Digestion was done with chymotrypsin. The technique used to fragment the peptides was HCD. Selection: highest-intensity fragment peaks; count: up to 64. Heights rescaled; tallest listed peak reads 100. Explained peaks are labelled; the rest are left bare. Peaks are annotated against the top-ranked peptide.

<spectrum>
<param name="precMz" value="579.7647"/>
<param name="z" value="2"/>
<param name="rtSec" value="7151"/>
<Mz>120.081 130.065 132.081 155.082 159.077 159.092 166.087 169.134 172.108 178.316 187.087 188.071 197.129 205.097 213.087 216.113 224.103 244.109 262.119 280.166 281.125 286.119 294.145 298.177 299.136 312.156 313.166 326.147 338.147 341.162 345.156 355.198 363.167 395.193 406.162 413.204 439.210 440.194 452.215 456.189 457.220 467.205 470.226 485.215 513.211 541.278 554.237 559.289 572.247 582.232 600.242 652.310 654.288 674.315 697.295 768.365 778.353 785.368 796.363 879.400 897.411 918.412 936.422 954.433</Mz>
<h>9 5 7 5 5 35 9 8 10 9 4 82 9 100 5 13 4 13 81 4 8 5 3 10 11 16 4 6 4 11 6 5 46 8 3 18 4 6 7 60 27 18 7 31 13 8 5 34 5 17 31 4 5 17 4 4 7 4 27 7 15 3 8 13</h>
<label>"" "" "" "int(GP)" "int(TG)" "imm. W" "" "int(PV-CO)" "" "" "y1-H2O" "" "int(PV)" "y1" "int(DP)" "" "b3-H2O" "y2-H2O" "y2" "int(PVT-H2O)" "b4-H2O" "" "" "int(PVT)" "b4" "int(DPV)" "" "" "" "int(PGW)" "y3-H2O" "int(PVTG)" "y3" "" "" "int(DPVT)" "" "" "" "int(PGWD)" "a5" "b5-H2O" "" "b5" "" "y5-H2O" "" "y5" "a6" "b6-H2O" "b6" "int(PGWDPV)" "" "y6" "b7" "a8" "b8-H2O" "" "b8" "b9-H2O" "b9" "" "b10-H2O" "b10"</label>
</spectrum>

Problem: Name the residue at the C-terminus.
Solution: W, that is, tryptophan.

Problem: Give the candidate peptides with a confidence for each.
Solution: SGPGWDPVTGW
Posterior probability: 0.99
Also possible: none